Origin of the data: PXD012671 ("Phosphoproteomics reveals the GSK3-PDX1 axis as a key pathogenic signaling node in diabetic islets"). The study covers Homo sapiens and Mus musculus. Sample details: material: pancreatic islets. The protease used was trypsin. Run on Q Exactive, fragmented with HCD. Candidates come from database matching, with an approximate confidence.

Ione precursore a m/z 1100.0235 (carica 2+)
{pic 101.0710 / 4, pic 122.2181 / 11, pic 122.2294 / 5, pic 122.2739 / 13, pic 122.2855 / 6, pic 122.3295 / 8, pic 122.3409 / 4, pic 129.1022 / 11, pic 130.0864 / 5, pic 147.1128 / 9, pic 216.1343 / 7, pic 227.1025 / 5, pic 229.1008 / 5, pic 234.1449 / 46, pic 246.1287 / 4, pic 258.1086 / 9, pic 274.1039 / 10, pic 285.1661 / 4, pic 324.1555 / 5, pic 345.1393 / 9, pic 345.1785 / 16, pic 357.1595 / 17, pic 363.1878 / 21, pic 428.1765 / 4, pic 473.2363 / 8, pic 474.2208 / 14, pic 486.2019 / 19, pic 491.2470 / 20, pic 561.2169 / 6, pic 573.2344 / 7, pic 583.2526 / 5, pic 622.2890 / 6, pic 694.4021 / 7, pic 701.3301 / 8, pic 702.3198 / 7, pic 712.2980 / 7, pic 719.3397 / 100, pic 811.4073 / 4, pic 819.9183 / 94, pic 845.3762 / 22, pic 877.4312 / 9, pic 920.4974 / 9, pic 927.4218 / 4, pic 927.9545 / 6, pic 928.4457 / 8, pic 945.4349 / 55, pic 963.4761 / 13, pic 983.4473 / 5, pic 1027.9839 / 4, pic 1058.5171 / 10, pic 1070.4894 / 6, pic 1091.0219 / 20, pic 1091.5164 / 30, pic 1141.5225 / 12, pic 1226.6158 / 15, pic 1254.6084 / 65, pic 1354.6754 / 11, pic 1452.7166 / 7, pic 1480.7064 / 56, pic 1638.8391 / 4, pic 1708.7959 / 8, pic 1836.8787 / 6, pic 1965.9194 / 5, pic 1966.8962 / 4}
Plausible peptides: {"SGEATDGARPQALPEPMQESK": 0.99}
PTMs: none
Chemical formula: C90H147N27O35S
Precursor error: +2.3 ppm
Taxon: Homo sapiens
Fragment ions:
{pic 101.0710 / 4 [imm(Q)], pic 122.2181 / 11 [unassigned], pic 122.2294 / 5 [unassigned], pic 122.2739 / 13 [unassigned], pic 122.2855 / 6 [unassigned], pic 122.3295 / 8 [unassigned], pic 122.3409 / 4 [unassigned], pic 129.1022 / 11 [y1-H2O], pic 130.0864 / 5 [y1-NH3], pic 147.1128 / 9 [y1], pic 216.1343 / 7 [y2-H2O], pic 227.1025 / 5 [internal-PE], pic 229.1008 / 5 [internal-PM], pic 234.1449 / 46 [y2], pic 246.1287 / 4 [unassigned], pic 258.1086 / 9 [internal-QE], pic 274.1039 / 10 [b3], pic 285.1661 / 4 [internal-GAR], pic 324.1555 / 5 [internal-PEP], pic 345.1393 / 9 [b4], pic 345.1785 / 16 [y3-H2O], pic 357.1595 / 17 [internal-PMQ], pic 363.1878 / 21 [y3], pic 428.1765 / 4 [b5-H2O], pic 473.2363 / 8 [y4-H2O], pic 474.2208 / 14 [y4-NH3], pic 486.2019 / 19 [internal-EPMQ], pic 491.2470 / 20 [y4], pic 561.2169 / 6 [b6], pic 573.2344 / 7 [internal-PMQES], pic 583.2526 / 5 [internal-PEPMQ], pic 622.2890 / 6 [y5], pic 694.4021 / 7 [unassigned], pic 701.3301 / 8 [y6-H2O], pic 702.3198 / 7 [y6-NH3], pic 712.2980 / 7 [internal-PEPMQE], pic 719.3397 / 100 [y6], pic 811.4073 / 4 [y15-NH3++], pic 819.9183 / 94 [y15++], pic 845.3762 / 22 [b9], pic 877.4312 / 9 [y16++], pic 920.4974 / 9 [unassigned], pic 927.4218 / 4 [y8-H2O], pic 927.9545 / 6 [y17++], pic 928.4457 / 8 [unassigned], pic 945.4349 / 55 [y8], pic 963.4761 / 13 [y18++], pic 983.4473 / 5 [b19++], pic 1027.9839 / 4 [unassigned], pic 1058.5171 / 10 [y9], pic 1070.4894 / 6 [b11], pic 1091.0219 / 20 [precursor-H2O++], pic 1091.5164 / 30 [precursor-NH3++], pic 1141.5225 / 12 [b12], pic 1226.6158 / 15 [a13], pic 1254.6084 / 65 [b13], pic 1354.6754 / 11 [y12], pic 1452.7166 / 7 [a15], pic 1480.7064 / 56 [b15], pic 1638.8391 / 4 [y15], pic 1708.7959 / 8 [b17], pic 1836.8787 / 6 [unassigned], pic 1965.9194 / 5 [unassigned], pic 1966.8962 / 4 [unassigned]}